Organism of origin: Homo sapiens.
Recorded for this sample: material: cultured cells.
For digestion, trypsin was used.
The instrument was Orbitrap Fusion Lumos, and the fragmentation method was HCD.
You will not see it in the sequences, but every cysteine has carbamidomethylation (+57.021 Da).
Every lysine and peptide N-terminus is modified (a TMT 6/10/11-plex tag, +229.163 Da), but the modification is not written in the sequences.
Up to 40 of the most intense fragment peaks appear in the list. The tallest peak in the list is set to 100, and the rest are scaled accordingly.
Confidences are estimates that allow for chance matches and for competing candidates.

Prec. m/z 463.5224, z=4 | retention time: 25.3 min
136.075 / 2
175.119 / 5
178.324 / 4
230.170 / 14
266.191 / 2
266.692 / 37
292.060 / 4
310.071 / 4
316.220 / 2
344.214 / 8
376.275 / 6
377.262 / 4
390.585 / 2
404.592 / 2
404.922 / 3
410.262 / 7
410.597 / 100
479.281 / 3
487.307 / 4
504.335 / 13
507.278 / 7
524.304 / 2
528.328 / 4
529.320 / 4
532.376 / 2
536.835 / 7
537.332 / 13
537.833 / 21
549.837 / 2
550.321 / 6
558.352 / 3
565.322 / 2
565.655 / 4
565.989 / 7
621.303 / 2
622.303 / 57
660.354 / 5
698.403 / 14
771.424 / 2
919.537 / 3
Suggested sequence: NYDPQKDKR
Confidence: high
Lower-ranked matches: none close
Mods: only the fixed ones
Chemical formula: C73[13C]12H138N19[15N]3O23
Monoisotopic mass: 1850.0619 Da
Precursor error: -0.7 ppm
Explained intensity: 66%
Cleavages seen: 5 of 8
Protein match: Large ribosomal subunit protein uL1 (RPL10A, P62906)
Protein positions: 40-48
Species: Homo sapiens
Observed mass: 1850.060 Da
Order taken from the database: P4-D7
Ion assignments:
  136.075 Imm-Y
  175.119 y(1)
  230.170 intact tag
  266.692 y(2) 2+
  316.220 a(1)
  344.214 b(1)
  410.597 y(6) 3+
  479.281 a(2)
  507.278 b(2)
  532.376 y(2)
  558.352 y(5)-NH3 2+
  622.303 b(3)
  660.354 b(7) 2+
  698.403 DPQK internal